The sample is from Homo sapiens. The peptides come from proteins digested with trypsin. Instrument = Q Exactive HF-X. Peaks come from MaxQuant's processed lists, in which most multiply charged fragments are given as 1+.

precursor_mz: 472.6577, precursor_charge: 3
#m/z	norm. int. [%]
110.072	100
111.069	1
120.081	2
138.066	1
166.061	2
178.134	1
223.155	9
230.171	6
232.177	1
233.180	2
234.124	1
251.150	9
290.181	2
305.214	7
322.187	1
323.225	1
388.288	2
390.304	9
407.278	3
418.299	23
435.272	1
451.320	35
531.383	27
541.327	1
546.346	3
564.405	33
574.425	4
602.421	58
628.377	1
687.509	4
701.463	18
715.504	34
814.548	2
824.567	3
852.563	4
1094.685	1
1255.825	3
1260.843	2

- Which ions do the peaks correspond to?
  immonium H at 110.072, int(IH-CO) at 223.155, int(IH) at 251.150, whole tag at 305.214, y_1+ at 451.320, y_2+ at 564.405, a_3+ at 574.425, b_3+ at 602.421, a_4+ at 687.509, y_3+ at 701.463, b_4+ at 715.504, y_4+ at 814.548, a_5+ at 824.567, b_5+ at 852.563

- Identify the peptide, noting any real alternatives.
  (+304.21)-ALLIHLK(+304.21)
Conf.: high, 90%
Competing matches: none found